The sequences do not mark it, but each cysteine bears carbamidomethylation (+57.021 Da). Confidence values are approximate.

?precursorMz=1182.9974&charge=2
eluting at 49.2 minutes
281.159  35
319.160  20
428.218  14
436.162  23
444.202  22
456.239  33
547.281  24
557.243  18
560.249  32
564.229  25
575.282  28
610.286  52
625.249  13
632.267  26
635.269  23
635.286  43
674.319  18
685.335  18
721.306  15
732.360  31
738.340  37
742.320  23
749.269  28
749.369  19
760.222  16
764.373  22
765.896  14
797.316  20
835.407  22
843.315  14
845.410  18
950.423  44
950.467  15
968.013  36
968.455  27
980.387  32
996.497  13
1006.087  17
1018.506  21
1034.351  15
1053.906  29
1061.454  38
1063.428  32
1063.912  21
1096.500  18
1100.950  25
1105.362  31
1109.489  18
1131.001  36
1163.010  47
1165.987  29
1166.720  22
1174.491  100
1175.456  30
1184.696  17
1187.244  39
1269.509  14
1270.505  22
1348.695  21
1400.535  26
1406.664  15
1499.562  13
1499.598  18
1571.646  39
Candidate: QIGEFYGATECNCSIANMDGK
P(correct): 0.90
Other candidates: none in contention
Chemical formula: C97H149N27O36S3; Calculated mass: 2363.9821 Da; Mass error: -0.8 ppm; Share of listed intensity explained: 29%; Backbone bonds with an ion: 9 of 20; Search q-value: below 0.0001; Organism: Homo sapiens; Precursor neutral mass: 2363.980 Da; Residues whose order the peaks leave open: Q1-E4, G7-A8, T9-E10, N12-C13, S14-I15, A16-M18, D19-K21
Annotated peaks: b_3-H2O+ = 281.16 | y_3+ = 319.16 | b_4+ = 428.22 | b_5+ = 575.28 | y_11++ = 635.27 | y_6+ = 635.29 | b_6-NH3+ = 721.31 | b_6+ = 738.34 | y_8+ = 835.41 | b_9-NH3+ = 950.42 | y_19-NH3++ = 1053.91 | b_10+ = 1096.50 | y_10+ = 1109.49 | prec-NH3++ = 1174.49 | y_11+ = 1269.51 | y_13+ = 1499.60

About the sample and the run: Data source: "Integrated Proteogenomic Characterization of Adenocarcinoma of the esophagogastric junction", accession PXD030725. The sample derives from Homo sapiens. The proteins underwent trypsin digestion. Instrument used: autoflex.